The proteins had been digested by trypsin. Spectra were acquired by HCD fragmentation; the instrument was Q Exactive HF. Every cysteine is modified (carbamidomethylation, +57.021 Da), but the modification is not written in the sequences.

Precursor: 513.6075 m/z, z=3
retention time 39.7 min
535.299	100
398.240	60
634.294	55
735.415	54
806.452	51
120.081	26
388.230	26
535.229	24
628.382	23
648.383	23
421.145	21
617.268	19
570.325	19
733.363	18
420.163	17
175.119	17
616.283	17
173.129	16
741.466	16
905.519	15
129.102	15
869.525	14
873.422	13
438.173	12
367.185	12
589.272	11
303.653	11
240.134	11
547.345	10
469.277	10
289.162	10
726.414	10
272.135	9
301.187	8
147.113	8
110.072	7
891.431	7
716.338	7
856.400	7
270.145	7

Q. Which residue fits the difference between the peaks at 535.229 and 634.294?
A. A difference of 99.065 is observed; it matches valine (V), residue mass 99.068.

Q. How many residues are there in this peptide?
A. A total of 14 residues.

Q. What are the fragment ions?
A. 175.12 (y1 +R) | 289.16 (y2 +N) | 388.23 (y3 +V) | 535.30 (y4 +F) | 648.38 (y5 +I) | 735.42 (y6 +S) | 806.45 (y7 +A) | 905.52 (y8 +V) | 438.17 (b4) | 535.23 (b5 +P) | 634.29 (b6 +V) | 733.36 (b7 +V) | 367.19 (b7²⁺) | 891.43 (b9 +AS) | 272.14 (y2-NH3) | 420.16 (b4-H2O) | 421.15 (b4-NH3) | 616.28 (b6-H2O) | 617.27 (b6-NH3) | 716.34 (b7-NH3) | 873.42 (b9-H2O) | 110.07 (Imm-H) | 120.08 (Imm-F)

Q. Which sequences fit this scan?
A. QHGDPVVASIFVNR [secure]
Likely co-fragmented peptide: KPVVGFIAGVTAPPGK, charge 3, m/z 513.31; its peaks: 147.11 (y1) | 301.19 (y3) | 398.24 (y4) | 469.28 (y5) | 570.33 (y6) | 628.38 (b6) | 726.41 (y8) | 741.47 (b7) | 869.53 (b9)